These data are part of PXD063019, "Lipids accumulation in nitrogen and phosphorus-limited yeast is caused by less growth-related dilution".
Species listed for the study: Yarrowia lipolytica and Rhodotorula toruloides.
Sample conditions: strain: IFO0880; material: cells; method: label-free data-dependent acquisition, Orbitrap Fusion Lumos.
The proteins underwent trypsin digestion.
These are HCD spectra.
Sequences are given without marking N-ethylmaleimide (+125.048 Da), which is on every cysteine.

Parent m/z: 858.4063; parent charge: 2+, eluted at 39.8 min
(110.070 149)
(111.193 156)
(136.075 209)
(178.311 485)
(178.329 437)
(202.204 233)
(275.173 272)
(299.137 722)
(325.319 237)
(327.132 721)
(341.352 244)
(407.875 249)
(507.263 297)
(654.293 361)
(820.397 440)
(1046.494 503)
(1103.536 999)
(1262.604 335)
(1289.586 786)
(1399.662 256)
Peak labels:
- 275.173: y2 +QK
- 820.397: y7
- 1262.604: y11
- 1399.662: y12 +H
- 654.293: b6
- 299.137: b3-H2O
- 110.070: H immonium
Suggested sequence: STQHAEEISTEDLQK (confidence 90%)
Calculated monoisotopic mass: 1714.8010 Da
Mass error: -1.7 ppm
Intensity explained: 31%
Termini: one end was not made by the enzyme